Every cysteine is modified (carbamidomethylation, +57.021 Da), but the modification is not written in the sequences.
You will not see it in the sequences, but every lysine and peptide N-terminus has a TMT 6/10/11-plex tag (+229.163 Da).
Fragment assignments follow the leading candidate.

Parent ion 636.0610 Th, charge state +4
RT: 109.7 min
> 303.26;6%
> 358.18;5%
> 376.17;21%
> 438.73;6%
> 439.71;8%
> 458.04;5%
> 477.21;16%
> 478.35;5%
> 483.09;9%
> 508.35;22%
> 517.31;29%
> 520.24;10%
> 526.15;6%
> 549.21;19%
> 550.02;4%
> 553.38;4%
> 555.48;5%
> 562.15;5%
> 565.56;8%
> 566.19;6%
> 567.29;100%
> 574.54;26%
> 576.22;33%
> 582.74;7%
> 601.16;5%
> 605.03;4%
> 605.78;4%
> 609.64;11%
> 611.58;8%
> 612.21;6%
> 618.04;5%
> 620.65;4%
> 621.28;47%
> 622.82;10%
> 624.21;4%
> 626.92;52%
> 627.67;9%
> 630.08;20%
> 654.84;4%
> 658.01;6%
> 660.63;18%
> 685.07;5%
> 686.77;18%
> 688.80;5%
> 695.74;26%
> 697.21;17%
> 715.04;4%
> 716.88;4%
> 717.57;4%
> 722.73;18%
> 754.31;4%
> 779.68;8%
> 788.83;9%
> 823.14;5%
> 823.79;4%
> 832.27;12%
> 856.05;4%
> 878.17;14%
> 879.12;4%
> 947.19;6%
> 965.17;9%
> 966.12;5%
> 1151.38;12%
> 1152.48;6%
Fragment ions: 376.17 -> y_1 +K; 477.21 -> y_2 +T; 517.31 -> y_7++; 574.54 -> y_8++ +D; 695.74 -> y_10++ +LE; 788.83 -> y_11++ +W; 832.27 -> y_12++ +S; 618.04 -> b_3 +ICD; 878.17 -> b_5 +PY; 439.71 -> b_5++; 483.09 -> b_6++ +S; 1151.38 -> b_7 +W; 576.22 -> b_7++; 686.77 -> y_10-H2O++; 697.21 -> b_9++ or b_4-H2O; 478.35 -> y_2 iso1; 879.12 -> b_5 iso1; 1152.48 -> b_7 iso1
Sequence: ICDPYSWLEDPDSEQTK, 99%
Mods: only the fixed ones
Theoretical neutral mass: 2540.2147 Da
Mass error: +0.1 ppm
Bond coverage: 8 of 16
Precursor neutral mass: 2540.215 Da
Order not fixed by the main ion series: I1-D3, P4-Y5, L8-E9, P11-Q15

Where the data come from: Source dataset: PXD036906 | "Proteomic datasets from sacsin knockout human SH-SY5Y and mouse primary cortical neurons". Sample species: Mus musculus. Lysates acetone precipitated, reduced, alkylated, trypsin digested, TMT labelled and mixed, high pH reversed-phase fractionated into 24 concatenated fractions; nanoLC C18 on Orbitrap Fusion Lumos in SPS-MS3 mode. The proteins were cleaved with trypsin. Peptides were fragmented with CID. The fragment scans are low resolution (about ±0.5 m/z).